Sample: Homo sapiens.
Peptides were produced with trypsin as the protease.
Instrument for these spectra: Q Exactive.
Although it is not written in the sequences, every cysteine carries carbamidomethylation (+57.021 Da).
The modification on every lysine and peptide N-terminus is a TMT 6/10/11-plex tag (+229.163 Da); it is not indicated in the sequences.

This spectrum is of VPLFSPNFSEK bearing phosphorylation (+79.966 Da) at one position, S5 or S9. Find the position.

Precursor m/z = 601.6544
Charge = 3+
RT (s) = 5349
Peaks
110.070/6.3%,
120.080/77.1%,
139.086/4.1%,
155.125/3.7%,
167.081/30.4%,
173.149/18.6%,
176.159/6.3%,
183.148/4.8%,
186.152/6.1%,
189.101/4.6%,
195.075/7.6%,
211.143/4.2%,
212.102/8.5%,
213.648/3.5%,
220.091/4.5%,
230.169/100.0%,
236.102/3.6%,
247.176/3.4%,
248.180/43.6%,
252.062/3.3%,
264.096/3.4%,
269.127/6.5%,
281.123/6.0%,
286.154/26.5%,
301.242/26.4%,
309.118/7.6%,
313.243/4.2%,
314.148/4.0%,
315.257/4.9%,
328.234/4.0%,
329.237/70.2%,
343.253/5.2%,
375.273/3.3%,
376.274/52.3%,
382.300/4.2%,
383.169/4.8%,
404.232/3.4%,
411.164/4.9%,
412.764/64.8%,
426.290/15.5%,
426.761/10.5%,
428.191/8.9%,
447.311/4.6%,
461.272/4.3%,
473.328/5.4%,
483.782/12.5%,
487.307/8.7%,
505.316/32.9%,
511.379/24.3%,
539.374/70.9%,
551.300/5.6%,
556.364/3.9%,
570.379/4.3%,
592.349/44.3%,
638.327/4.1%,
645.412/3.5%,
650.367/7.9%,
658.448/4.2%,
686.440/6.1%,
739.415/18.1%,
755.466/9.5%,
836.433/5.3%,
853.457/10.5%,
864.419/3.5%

y3 at 592.349 and y4 at 739.415 will fit S5 but will not fit S9. The site is S5: VPLFS[Phospho]PNFSEK.

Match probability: 0.99
Annotation: 230.169: tag ion, 120.080: imm F, 539.374: b3, 329.237: b1, 376.274: y1, 592.349: y3, 505.316: y2, 301.242: a1, 511.379: a3, 739.415: y4, 426.290: b2, 755.466: b5-H3PO4, 487.307: y2-H2O, 212.102: int PN, 686.440: b4, 836.433: y5-NH3, 183.148: int PL-CO, 211.143: int PL, 658.448: a4